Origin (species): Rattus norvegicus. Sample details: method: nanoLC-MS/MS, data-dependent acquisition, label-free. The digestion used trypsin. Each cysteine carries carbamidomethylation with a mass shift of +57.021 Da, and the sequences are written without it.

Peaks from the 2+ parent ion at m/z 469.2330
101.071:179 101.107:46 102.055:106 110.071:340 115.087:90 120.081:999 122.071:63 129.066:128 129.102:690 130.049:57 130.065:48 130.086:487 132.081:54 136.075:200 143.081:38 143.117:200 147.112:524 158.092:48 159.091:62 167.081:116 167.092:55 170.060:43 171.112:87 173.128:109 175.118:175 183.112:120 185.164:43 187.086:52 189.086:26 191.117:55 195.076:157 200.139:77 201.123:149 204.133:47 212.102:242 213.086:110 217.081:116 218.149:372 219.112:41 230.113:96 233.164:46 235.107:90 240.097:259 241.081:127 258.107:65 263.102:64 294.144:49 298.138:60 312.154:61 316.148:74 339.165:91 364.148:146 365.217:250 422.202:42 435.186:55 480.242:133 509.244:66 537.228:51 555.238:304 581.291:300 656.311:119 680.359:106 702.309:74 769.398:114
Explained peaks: a1 (101.071) | K immonium (101.107) | E immonium (102.055) | F immonium (120.081) | y1-H2O (129.102) | y1-NH3 (130.086) | y1 (147.112) | int TD-CO (189.086) | int FA-CO (191.117) | y2-H2O (200.139) | y2-NH3 (201.123) | int TD (217.081) | y2 (218.149) | int FA (219.112) | a2 (230.113) | int DF-CO (235.107) | b2-H2O (240.097) | b2-NH3 (241.081) | b2 (258.107) | int DF (263.102) | int VTD-H2O (298.138) | int VTD (316.148) | b3-H2O (339.165) | int TDF (364.148) | y3 (365.217) | int TDFA (435.186) | y4 (480.242) | b5-H2O (555.238) | y5 (581.291) | y6 (680.359) | b6-H2O (702.309)
Top hit: QEVTDFAK (very high, 99%)
Mods: none; Chemical formula: C41H64N10O15; Precursor mass error: -4.1 ppm; Bond coverage: 6 of 7; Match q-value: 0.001; Taxon: Rattus norvegicus; Observed mass: 936.451 Da; Peptide ends: one end was not made by the enzyme; Stretches of unproven order: Q1-E2